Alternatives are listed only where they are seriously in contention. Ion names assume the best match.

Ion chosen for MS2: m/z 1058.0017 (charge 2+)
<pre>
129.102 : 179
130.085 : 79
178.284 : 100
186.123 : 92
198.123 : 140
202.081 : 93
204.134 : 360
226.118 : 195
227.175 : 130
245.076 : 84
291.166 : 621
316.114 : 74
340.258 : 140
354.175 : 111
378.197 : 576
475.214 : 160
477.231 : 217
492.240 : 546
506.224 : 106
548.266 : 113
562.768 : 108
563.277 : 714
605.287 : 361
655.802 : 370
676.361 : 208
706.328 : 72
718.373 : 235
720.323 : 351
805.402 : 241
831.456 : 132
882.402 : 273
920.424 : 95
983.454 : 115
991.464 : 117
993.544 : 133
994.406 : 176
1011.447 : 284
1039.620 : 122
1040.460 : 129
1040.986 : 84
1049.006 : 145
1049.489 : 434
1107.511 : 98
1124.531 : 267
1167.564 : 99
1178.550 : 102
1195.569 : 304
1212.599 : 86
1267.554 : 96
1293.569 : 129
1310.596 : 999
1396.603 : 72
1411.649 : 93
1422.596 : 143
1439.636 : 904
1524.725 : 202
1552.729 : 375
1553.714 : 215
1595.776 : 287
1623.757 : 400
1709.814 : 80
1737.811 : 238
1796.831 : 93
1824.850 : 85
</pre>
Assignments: [(204.134, "y2"), (291.166, "y3"), (378.197, "y4"), (492.240, "y5"), (563.277, "y6"), (676.361, "y7"), (805.402, "y8"), (920.424, "y9"), (991.464, "y10"), (226.118, "b2"), (354.175, "b3"), (882.402, "b7"), (1011.447, "b8"), (1124.531, "b9"), (562.768, "b9^2"), (1195.569, "b10"), (1310.596, "b11"), (655.802, "b11^2"), (1439.636, "b12"), (720.323, "b12^2"), (1552.729, "b13"), (1623.757, "b14"), (1737.811, "b15"), (129.102, "y1-18"), (130.085, "y1-17"), (186.123, "y2-18"), (475.214, "y5-17"), (1107.511, "b9-17"), (1178.550, "b10-17"), (1293.569, "b11-17"), (198.123, "a2"), (983.454, "a8"), (1411.649, "a12"), (1524.725, "a13"), (1709.814, "a15"), (1049.489, "precursor-17^2"), (202.081, "int(NS)"), (245.076, "int(DE)"), (316.114, "int(ADE)")]
Rank 1: (+26)-QAQQERDELADEIANSSGK (confidence 55%)
Neutral mass: 2113.989 Da

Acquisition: This sample is of Mus musculus origin. Peptides were produced with trypsin as the protease. Instrument used: Orbitrap Fusion Lumos. Fragmentation used: HCD.